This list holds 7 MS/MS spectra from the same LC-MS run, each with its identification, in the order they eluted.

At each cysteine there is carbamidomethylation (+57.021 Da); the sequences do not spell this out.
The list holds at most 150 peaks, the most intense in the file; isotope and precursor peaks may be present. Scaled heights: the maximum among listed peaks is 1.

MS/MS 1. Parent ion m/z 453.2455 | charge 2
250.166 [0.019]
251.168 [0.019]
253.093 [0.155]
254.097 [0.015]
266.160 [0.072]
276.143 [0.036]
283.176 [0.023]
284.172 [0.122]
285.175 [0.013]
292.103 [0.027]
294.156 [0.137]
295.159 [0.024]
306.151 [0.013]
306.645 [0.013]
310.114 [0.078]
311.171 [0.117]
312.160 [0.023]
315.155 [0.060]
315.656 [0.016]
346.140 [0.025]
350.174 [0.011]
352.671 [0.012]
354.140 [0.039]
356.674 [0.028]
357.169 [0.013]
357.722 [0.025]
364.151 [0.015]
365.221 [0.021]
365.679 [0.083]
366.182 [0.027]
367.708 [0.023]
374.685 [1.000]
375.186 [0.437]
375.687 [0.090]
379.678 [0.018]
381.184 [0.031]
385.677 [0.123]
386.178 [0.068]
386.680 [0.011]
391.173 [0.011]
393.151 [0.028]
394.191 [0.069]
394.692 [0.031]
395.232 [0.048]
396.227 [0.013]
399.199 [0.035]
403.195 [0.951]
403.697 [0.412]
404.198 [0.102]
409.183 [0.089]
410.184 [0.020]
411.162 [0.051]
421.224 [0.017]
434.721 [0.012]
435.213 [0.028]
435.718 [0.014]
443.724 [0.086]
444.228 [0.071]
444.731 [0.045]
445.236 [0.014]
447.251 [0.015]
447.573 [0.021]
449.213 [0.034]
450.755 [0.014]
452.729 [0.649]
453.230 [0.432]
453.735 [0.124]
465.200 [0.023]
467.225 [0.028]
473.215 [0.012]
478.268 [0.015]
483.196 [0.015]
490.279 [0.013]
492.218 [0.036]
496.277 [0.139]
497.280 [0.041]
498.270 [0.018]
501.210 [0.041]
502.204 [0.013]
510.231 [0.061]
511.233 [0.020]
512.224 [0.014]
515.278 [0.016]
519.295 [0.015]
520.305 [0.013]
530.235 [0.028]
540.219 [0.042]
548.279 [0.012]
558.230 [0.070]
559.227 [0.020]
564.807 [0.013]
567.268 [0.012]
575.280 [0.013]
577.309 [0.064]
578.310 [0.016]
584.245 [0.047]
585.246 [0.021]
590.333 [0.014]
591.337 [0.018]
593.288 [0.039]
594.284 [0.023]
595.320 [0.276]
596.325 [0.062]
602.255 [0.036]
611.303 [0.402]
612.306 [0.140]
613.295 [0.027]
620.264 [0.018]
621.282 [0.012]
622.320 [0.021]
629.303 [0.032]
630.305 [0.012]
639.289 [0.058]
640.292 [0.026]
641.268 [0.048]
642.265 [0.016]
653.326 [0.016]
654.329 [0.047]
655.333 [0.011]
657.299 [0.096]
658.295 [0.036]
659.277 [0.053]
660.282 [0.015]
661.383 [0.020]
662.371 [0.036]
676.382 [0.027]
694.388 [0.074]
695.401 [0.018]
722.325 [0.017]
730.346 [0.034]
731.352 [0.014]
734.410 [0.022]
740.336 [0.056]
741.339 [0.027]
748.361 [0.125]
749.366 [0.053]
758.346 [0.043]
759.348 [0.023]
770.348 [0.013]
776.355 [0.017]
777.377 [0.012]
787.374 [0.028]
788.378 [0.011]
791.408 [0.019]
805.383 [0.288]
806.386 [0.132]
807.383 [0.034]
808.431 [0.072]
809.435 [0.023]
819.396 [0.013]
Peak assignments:
- y2, 284.172
- y3, 399.199
- y4, 498.270
- y5, 595.320
- y6, 694.388
- y7, 808.431
- b3, 311.171
- b6, 622.320
- y2-18, 266.160
- y3-18, 381.184
- y5-18, 577.309
- y6-18, 676.382
- y7-17, 791.408
- a3, 283.176
- y2 M+1, 285.175
- y5-18 M+1, 578.310
- y5 M+1, 596.325
- y7 M+1, 809.435
Putative peptide: PNVPVDHK (90%)
Chemical formula: C40H64N12O12
Monoisotopic mass: 904.4767 Da
Intensity explained: 11%
Observed mass: 904.476 Da

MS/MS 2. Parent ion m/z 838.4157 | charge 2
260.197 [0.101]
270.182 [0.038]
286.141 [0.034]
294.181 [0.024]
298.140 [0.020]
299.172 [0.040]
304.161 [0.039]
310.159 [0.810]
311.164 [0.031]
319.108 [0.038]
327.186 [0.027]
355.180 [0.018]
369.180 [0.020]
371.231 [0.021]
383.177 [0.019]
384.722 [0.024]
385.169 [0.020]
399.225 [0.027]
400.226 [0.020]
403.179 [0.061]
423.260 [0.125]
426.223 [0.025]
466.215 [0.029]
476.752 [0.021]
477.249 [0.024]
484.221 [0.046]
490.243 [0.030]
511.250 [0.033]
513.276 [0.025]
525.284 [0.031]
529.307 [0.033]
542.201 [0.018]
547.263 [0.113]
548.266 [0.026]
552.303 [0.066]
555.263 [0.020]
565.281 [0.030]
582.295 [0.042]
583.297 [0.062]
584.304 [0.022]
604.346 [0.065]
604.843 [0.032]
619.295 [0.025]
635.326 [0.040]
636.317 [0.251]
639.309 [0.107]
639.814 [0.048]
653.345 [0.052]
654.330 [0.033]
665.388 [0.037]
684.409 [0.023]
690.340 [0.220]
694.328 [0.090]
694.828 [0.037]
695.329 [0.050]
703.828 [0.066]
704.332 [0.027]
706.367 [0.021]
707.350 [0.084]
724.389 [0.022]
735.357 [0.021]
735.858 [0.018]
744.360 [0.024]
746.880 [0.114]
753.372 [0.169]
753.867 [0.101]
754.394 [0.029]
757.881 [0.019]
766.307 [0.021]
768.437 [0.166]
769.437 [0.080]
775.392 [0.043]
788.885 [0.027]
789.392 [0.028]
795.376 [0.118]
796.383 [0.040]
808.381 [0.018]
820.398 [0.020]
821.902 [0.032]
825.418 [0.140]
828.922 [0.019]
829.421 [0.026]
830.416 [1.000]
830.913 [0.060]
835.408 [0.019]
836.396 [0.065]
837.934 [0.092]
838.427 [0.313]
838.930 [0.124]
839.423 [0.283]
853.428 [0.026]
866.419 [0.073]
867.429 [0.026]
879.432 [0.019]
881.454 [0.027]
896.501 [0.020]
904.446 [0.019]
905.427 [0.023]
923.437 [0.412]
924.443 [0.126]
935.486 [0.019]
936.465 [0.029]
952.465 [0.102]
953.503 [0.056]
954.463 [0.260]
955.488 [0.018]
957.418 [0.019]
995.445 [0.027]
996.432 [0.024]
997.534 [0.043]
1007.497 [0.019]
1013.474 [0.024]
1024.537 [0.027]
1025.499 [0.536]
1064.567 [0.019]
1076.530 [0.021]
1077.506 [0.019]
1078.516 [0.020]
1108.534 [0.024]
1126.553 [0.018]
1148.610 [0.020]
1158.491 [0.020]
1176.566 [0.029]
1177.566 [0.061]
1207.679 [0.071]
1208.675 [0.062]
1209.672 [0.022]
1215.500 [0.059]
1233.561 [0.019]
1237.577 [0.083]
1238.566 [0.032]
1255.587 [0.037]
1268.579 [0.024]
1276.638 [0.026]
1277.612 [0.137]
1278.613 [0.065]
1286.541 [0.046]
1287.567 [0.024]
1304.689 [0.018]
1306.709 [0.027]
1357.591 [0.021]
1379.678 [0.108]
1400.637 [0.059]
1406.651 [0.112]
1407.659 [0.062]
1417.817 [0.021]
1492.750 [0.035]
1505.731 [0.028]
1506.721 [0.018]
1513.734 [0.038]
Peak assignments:
- y2, 304.161
- y3, 490.243
- y4, 547.263
- y5, 694.328
- y6, 795.376
- y7, 866.419
- y8, 923.437
- y9, 1277.612
- y9^2, 639.309
- y10, 1406.651
- y10^2, 703.828
- y11, 1505.731
- y11^2, 753.372
- y12^2, 788.885
- b3, 270.182
- b4, 399.225
- b7, 881.454
- b9^2, 565.281
- y8-18, 905.427
- y11-18^2, 744.360
- a4, 371.231
- precursor-18^2, 829.421
- AVEK[Biotin] internal, 654.330
- y4 M+1, 548.266
- y9^2 M+1, 639.814
- y5 M+1, 695.329
- y10^2 M+1, 704.332
- y11^2 M+1, 753.867
- y12^2 M+1, 789.392
- y6 M+1, 796.383
- y7 M+1, 867.429
- y8 M+1, 924.443
- y9 M+1, 1278.613
- y10 M+1, 1407.659
Putative peptide: VAVEK[Biotin]GATFGWER (90%)
Chemical formula: C76H114N20O21S
Monoisotopic mass: 1674.8188 Da
Intensity explained: 23%
Observed mass: 1674.817 Da

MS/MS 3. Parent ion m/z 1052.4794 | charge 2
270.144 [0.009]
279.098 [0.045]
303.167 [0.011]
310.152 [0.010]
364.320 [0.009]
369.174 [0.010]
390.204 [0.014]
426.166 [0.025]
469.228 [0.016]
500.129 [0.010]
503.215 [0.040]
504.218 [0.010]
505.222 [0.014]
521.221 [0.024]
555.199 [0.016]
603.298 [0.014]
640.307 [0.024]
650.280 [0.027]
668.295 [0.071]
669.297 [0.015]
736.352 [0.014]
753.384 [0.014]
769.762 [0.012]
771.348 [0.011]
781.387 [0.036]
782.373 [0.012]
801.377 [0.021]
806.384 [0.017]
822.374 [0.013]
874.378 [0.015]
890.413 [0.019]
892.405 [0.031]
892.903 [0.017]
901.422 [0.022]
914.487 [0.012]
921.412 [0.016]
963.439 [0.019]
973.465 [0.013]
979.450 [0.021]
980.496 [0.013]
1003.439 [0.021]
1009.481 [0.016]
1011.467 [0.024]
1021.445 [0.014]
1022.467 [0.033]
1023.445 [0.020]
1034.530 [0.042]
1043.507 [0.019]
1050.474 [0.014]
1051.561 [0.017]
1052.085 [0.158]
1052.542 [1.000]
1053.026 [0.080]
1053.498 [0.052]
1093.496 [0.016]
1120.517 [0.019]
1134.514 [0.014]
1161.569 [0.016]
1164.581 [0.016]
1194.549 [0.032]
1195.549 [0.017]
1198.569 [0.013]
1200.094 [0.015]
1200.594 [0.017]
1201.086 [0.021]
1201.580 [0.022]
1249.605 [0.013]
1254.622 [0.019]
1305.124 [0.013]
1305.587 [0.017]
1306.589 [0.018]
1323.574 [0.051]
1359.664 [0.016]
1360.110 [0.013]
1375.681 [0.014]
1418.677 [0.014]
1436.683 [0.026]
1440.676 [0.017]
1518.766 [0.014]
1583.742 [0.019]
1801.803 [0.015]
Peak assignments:
- y3, 303.167
- y4, 390.204
- y7, 806.384
- y8, 921.412
- y9, 1022.467
- y10, 1093.496
- y11, 1194.549
- y12, 1323.574
- y13, 1436.683
- y14, 1583.742
- b4, 521.221
- b5, 668.295
- b6, 781.387
- b8, 1011.467
- b15, 1801.803
- y12-18, 1305.587
- y13-18, 1418.677
- y17-17^2, 979.450
- b4-18, 503.215
- b5-18, 650.280
- b7-18, 892.405
- a6, 753.384
- YD internal, 279.098
- YDF internal, 426.166
- b4-18 M+1, 504.218
- b5 M+1, 669.297
- y11 M+1, 1195.549
- y12-18 M+1, 1306.589
Putative peptide: EIYDFIETATDKCQSVAN (99%)
Chemical formula: C90H138N22O34S
Monoisotopic mass: 2102.9467 Da
Intensity explained: 25%
Observed mass: 2102.944 Da

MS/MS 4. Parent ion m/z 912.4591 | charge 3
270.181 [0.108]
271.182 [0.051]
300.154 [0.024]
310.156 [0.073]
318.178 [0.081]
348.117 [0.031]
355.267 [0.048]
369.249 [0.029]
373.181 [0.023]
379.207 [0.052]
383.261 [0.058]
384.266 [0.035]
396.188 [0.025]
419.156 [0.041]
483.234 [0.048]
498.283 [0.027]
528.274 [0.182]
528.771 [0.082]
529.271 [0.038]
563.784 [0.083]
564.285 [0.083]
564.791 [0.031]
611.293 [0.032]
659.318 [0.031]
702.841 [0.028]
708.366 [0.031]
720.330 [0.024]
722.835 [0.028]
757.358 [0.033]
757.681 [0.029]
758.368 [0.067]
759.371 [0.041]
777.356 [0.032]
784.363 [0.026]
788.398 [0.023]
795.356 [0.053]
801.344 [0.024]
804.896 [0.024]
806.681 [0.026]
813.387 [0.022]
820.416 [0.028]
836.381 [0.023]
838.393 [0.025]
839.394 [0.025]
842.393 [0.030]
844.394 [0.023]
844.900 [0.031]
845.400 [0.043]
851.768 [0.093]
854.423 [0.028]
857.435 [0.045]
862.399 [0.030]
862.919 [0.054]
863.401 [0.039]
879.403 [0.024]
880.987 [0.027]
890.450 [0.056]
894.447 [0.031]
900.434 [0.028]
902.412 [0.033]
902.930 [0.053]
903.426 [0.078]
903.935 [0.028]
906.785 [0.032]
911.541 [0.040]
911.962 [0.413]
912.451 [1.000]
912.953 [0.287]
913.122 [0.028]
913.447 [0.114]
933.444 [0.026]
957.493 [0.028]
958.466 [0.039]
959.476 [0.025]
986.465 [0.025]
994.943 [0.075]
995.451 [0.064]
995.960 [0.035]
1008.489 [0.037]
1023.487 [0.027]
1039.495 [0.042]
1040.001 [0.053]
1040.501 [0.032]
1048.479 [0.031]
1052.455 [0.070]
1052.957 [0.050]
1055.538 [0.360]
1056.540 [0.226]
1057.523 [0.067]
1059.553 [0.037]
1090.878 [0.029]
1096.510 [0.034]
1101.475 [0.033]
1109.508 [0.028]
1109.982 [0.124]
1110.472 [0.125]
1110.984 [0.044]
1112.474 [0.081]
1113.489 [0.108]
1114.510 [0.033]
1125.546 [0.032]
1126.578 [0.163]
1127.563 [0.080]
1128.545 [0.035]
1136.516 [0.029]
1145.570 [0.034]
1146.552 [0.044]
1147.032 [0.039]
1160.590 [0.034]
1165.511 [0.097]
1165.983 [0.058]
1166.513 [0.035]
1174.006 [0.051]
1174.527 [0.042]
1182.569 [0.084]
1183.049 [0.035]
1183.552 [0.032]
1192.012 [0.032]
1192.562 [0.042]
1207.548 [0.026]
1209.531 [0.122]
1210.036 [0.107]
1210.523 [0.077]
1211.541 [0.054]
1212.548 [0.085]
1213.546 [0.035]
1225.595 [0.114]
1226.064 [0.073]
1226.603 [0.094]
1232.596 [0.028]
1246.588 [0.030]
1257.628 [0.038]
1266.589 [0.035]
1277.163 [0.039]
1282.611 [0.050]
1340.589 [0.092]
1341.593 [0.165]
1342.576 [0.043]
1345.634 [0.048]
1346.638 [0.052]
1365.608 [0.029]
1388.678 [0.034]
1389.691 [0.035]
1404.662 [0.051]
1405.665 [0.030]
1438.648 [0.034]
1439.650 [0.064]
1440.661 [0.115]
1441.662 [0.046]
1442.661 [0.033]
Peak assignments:
- y4, 483.234
- y5, 611.293
- y6, 758.368
- y7, 857.435
- y8, 958.466
- y9, 1055.538
- y9^2, 528.274
- y10, 1126.578
- y10^2, 563.784
- y12, 1388.678
- y14^2, 804.896
- y15^2, 862.399
- y16^2, 1039.495
- y20^2, 1225.595
- b9, 1125.546
- b10, 1182.569
- b11, 1345.634
- b20-18^2, 1145.570
- y9^2 M+1, 528.771
- y9^2 M+2, 529.271
- y10^2 M+1, 564.285
- y10^2 M+2, 564.791
- y6 M+1, 759.371
- y8 M+1, 959.476
- y16^2 M+1, 1040.001
- y16^2 M+2, 1040.501
- y9 M+1, 1056.540
- b11 M+1, 1346.638
- y12 M+1, 1389.691
Putative peptide: VALSGDLK[Biotin]DGYYVAPTVFQGHNR picked at isotope +2 (90%)
Chemical formula: C123H185N33O36S
Monoisotopic mass: 2732.3381 Da
Intensity explained: 23%
Observed mass: 2734.355 Da (M+2 peak)

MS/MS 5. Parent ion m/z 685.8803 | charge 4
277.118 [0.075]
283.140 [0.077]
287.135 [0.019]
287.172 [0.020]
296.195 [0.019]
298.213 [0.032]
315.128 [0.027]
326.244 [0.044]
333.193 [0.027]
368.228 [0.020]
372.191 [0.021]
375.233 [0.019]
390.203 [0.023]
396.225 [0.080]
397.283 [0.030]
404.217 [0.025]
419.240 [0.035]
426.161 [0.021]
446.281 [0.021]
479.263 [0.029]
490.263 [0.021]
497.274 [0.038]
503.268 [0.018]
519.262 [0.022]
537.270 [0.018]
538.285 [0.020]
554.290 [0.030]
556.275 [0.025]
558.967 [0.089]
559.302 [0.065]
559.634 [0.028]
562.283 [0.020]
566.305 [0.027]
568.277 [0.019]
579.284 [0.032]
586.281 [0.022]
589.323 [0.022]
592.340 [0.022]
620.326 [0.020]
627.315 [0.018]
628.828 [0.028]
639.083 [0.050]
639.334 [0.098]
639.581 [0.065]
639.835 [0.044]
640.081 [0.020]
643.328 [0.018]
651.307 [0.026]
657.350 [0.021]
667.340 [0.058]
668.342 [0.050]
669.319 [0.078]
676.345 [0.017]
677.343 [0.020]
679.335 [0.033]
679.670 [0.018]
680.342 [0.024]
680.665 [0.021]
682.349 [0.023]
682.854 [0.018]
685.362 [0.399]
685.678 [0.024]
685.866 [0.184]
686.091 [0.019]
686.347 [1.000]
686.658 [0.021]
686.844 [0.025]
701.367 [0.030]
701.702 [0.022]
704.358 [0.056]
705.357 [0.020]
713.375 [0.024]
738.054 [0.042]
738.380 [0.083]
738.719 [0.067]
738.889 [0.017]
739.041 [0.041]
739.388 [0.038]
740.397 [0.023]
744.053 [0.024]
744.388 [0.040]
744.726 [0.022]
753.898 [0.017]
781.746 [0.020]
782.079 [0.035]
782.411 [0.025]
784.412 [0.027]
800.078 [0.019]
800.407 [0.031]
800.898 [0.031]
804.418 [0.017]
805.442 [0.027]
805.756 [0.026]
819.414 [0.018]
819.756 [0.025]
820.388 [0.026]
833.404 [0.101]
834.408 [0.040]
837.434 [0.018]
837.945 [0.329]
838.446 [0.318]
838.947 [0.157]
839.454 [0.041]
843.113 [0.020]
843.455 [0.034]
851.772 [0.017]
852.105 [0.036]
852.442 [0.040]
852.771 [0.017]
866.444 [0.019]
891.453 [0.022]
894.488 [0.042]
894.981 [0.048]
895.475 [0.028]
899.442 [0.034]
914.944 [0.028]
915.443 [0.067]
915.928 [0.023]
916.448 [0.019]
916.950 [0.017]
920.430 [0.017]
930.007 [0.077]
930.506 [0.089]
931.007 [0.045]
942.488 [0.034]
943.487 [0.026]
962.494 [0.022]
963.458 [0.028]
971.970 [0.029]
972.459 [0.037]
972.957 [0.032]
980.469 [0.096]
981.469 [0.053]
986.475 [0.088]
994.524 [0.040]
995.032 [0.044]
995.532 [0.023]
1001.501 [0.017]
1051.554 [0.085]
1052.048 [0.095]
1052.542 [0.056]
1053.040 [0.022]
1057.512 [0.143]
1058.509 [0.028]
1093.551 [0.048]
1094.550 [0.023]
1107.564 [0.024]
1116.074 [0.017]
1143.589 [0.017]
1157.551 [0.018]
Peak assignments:
- y10^2, 628.828
- y12^2, 753.898
- y14^2, 837.945
- y14^3, 558.967
- y15^2, 894.488
- y16^2, 930.007
- y17^2, 994.524
- y18^2, 1051.554
- y18^3, 701.367
- y19^3, 744.053
- y20^3, 781.746
- y22^3, 843.113
- b3, 326.244
- b4, 397.283
- LLA internal, 298.213
- NEA internal, 315.128
- IPAH internal, 419.240
- y14^3 M+1, 559.302
- y14^3 M+2, 559.634
- y18^3 M+1, 701.702
- y19^3 M+1, 744.388
- y19^3 M+2, 744.726
- y20^3 M+1, 782.079
- y20^3 M+2, 782.411
- y14^2 M+1, 838.446
- y14^2 M+2, 838.947
- y14^2 M+3, 839.454
- y22^3 M+1, 843.455
- y16^2 M+1, 930.506
- y16^2 M+2, 931.007
- y17^2 M+1, 995.032
- y17^2 M+2, 995.532
- y18^2 M+1, 1052.048
- y18^2 M+2, 1052.542
- y18^2 M+3, 1053.040
Putative peptide: VLLALQNEAIPAHLNFERPNPNIR picked at isotope +1 (85%) / anything else (15%)
Chemical formula: C123H199N37O34
Monoisotopic mass: 2738.4980 Da
Intensity explained: 29%
Observed mass: 2739.492 Da (M+1 peak)

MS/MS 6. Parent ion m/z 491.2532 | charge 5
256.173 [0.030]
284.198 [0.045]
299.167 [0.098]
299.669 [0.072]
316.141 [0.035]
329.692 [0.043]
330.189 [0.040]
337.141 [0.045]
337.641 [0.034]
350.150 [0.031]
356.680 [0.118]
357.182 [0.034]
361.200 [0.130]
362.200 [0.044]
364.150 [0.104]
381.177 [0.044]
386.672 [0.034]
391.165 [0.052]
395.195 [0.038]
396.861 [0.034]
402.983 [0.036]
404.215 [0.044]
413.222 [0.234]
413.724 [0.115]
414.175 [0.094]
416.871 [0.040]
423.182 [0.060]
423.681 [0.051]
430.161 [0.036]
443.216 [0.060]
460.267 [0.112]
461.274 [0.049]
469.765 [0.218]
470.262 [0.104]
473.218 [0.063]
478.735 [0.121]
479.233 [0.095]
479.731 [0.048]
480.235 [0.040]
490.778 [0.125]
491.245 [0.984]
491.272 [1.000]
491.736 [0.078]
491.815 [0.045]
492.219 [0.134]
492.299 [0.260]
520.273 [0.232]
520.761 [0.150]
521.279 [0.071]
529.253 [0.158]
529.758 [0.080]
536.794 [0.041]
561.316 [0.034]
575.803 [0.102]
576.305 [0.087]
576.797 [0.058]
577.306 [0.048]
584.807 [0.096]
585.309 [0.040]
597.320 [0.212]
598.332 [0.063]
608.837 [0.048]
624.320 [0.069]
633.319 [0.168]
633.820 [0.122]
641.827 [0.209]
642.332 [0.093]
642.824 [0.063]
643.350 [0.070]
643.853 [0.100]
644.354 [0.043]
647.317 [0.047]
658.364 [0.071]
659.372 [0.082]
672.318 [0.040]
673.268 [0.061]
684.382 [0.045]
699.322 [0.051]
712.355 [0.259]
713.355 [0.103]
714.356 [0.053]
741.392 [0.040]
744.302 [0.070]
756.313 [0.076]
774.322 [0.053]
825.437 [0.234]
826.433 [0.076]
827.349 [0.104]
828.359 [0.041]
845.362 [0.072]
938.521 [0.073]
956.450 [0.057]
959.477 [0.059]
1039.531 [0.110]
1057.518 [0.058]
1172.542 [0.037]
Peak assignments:
- y2, 361.200
- y3, 460.267
- y4, 597.320
- y4^2, 299.167
- y5, 712.355
- y5^2, 356.680
- y6, 825.437
- y6^2, 413.222
- y7, 938.521
- y7^2, 469.765
- y9^2, 584.807
- y10^2, 641.827
- b3, 284.198
- b8^2, 443.216
- b9, 956.450
- b9^2, 478.735
- b10, 1057.518
- b10^2, 529.253
- y6-18^2, 404.215
- y9-18^2, 575.803
- y10-17^2, 633.319
- y16-17^2, 959.477
- b11-18^2, 576.797
- PHHDDA internal, 673.268
- y4^2 M+1, 299.669
- y5^2 M+1, 357.182
- y2 M+1, 362.200
- y6^2 M+1, 413.724
- y3 M+1, 461.274
- b9^2 M+1, 479.233
- b9^2 M+2, 479.731
- b9^2 M+3, 480.235
- b10^2 M+1, 529.758
- y9-18^2 M+1, 576.305
- y9^2 M+1, 585.309
- y10-17^2 M+1, 633.820
- y10^2 M+1, 642.332
- y5 M+1, 713.355
- y5 M+2, 714.356
- y6 M+1, 826.433
Putative peptide: LVAPHHDDATLNETLLDHVWR (99%)
Chemical formula: C109H166N32O33
Monoisotopic mass: 2451.2295 Da
Intensity explained: 42%
Observed mass: 2451.230 Da

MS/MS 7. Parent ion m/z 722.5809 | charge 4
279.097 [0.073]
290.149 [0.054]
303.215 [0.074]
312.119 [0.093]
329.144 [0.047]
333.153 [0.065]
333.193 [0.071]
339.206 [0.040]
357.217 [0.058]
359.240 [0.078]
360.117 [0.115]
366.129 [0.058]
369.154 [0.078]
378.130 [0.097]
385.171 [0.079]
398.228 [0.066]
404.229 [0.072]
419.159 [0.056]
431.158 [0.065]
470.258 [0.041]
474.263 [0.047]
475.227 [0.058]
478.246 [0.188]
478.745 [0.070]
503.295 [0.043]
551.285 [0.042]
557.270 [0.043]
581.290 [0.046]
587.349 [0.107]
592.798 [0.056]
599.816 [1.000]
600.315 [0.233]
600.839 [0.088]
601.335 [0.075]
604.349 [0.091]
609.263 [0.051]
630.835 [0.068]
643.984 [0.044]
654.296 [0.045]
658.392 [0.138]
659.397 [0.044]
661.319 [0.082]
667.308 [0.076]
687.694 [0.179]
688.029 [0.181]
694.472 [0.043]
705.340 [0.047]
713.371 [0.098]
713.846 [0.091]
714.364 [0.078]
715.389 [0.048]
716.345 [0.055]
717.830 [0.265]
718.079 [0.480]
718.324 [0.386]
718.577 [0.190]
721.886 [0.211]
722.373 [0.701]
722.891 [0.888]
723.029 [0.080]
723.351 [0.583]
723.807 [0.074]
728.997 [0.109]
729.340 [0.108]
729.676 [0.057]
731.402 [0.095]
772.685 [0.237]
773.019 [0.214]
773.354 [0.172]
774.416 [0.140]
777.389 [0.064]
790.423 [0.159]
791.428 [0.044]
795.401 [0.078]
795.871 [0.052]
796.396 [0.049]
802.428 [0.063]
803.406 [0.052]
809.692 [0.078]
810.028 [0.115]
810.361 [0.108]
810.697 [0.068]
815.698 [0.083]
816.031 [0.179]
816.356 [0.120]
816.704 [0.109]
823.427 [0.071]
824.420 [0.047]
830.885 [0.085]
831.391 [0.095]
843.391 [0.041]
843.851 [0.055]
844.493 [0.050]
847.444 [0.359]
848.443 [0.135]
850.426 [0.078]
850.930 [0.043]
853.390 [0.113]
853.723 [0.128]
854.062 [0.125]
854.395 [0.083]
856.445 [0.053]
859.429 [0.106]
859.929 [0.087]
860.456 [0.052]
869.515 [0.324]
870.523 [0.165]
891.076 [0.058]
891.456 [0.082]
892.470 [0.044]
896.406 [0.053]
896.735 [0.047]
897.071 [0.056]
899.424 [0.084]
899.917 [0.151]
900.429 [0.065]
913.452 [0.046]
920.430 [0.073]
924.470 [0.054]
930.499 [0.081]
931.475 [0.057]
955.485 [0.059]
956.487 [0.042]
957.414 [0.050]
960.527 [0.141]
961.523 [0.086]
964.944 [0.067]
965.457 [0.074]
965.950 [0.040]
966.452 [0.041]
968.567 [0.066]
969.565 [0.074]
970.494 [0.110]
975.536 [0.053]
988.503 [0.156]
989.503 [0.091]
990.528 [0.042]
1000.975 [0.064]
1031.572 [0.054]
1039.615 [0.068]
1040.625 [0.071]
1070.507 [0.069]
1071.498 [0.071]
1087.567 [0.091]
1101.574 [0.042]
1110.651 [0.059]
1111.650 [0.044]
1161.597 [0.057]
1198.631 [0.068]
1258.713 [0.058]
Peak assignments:
- y3, 359.240
- y4, 474.263
- y5, 587.349
- y6, 658.392
- y7^2, 398.228
- y8, 955.485
- y8^2, 478.246
- y9, 1070.507
- y12^2, 713.846
- y14^2, 830.885
- y15^2, 899.424
- y16^2, 964.944
- y17^3, 667.308
- y19^3, 728.997
- y20^3, 772.685
- y21^3, 815.698
- y22^3, 853.390
- y23^3, 896.406
- b3, 329.144
- y12-17^2, 705.340
- b3-17, 312.119
- b15-17^2, 843.851
- b16-18^2, 899.917
- b17-18^2, 957.414
- precursor-18^4, 717.830
- precursor-17^4, 718.079
- y8^2 M+1, 478.745
- y6 M+1, 659.397
- precursor-17^4 M+1, 718.324
- precursor-17^4 M+2, 718.577
- y20^3 M+1, 773.019
- y20^3 M+2, 773.354
- y21^3 M+1, 816.031
- y14^2 M+1, 831.391
- y22^3 M+1, 853.723
- y22^3 M+2, 854.062
- y22^3 M+3, 854.395
- y23^3 M+1, 896.735
- y23^3 M+2, 897.071
- y8 M+1, 956.487
Putative peptide: QAELEMNAAMHAYNEIDCHALDLAR picked at isotope +1 (95%)
Chemical formula: C120H188N36O41S3
Monoisotopic mass: 2885.2895 Da
Intensity explained: 29%
Observed mass: 2886.294 Da (M+1 peak)

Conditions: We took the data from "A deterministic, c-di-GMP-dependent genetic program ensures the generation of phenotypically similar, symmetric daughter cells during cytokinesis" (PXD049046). The sample originates from Myxococcus xanthus. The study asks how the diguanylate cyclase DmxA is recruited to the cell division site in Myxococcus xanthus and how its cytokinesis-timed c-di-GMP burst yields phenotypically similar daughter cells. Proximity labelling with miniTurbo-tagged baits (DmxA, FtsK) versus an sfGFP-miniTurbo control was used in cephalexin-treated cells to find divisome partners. Conditions of this sample: material: cells; treatment: biotin 100 µM and cephalexin 35 µg/ml; time: 4 h; medium: 1% CTT liquid medium; extract: streptavidin enrichment of biotinylated proteins, on-bead tryptic digest. The digest was prepared with trypsin. Peptides were fragmented with HCD and the spectra were recorded on Orbitrap Exploris 480.